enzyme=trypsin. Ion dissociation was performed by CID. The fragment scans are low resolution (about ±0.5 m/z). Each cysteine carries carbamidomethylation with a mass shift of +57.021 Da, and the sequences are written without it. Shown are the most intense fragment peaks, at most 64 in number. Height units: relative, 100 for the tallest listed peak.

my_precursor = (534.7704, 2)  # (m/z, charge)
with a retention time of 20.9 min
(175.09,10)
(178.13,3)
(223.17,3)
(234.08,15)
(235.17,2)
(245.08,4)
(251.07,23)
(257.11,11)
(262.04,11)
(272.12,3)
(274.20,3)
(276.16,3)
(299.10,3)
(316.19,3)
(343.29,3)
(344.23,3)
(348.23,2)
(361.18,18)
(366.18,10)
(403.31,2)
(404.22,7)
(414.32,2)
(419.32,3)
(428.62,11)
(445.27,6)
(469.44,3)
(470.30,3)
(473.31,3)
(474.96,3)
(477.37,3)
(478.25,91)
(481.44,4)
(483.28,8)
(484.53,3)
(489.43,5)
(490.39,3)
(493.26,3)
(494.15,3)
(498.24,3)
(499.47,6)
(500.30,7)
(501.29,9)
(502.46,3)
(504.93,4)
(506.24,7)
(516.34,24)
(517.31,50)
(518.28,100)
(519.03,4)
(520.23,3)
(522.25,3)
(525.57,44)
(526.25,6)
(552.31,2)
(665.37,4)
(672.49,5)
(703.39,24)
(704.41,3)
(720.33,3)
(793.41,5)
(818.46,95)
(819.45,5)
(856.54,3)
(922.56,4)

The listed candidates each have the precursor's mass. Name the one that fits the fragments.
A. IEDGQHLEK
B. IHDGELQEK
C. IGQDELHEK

B
Ion types: b and y; matched: 5 for A, 12 for B and 7 for C.

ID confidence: 99%
Peaks accounted for:
818.46	y7
478.25	y8^2
517.31	y4
525.57	parent-H2O^2
703.39	y6
251.07	b2
366.18	b3
500.30	y4-NH3
404.22	y3
793.41	b7
819.45	y7 iso1
665.37	b6
922.56	b8
223.17	a2
276.16	y2
704.41	y6 iso1
348.23	b3-H2O
552.31	b5